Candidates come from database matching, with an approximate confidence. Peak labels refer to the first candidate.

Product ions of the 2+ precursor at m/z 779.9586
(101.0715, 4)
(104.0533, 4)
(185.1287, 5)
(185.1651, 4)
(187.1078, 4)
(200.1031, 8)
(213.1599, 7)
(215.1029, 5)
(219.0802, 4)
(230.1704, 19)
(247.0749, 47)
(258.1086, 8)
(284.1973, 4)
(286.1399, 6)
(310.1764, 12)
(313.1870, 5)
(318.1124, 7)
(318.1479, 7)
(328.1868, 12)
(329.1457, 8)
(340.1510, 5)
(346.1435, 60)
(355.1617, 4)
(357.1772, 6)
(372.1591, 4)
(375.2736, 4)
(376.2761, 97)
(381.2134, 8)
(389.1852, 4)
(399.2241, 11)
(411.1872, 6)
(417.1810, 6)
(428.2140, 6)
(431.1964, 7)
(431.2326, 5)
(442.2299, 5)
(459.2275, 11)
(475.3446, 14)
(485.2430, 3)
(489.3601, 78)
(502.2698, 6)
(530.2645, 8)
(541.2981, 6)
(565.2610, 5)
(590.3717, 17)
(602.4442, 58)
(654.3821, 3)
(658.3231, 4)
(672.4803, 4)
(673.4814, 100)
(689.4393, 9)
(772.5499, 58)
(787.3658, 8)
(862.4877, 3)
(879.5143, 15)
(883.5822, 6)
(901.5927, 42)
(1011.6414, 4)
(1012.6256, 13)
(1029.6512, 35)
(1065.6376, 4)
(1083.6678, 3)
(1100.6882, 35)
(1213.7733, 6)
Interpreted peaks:
| m/z | ion |
|---|---|
| 673.48 | y4 |
| 376.28 | y1 |
| 489.36 | y2 |
| 346.14 | b3 |
| 602.44 | y3 |
| 772.55 | y5 |
| 247.07 | b2 |
| 901.59 | y6 |
| 1029.65 | y7 |
| 1100.69 | y8 |
| 230.17 | intact tag |
| 1012.63 | y7-NH3 |
| 328.19 | internal DVL |
| 399.22 | internal DVLA |
| 459.23 | b4 |
| 329.15 | internal AQE |
| 530.26 | b5 |
| 258.11 | internal QE |
| 200.10 | internal AQ |
| 787.37 | b7 |
| 213.16 | internal VL |
| 318.15 | a3 |
| 357.18 | internal QEV |
| 1213.77 | y9 |
| 502.27 | a5 |
| 428.21 | internal AQEV |
| 883.58 | y6-H2O |
| 431.23 | a4 |
| 313.19 | internal LAQ |
| 442.23 | internal LAQE |
| 185.13 | internal LA |
| 215.10 | internal DV |
| 284.20 | internal VLA |
| 1011.64 | y7-H2O |
| 185.17 | internal VL-CO |
| 219.08 | a2 |
| 187.11 | internal DV-CO |
| 101.07 | imm Q |
| 658.32 | b6 |
| 104.05 | imm M |
| 1083.67 | y8-NH3 |
Interpretation: MDVLAQEVALLK(+229.16)
Assignment confidence: 99%
Monoisotopic mass: 1557.9003 Da; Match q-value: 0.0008; Observed mass: 1557.903 Da

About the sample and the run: The sample derives from Mus musculus. Plasma from pre-diabetic NOD mice (a type 1 diabetes model) was profiled as whole depleted plasma and as plasma-derived extracellular vesicle fractions. The aim was to test whether parallel analysis increases proteome depth and helps find tissue-enriched proteins. Sample conditions: strain: NOD; fraction: HiRIEF fraction 01. Proteolysis was carried out with trypsin. Recorded with HCD fragmentation (instrument: Q Exactive HF).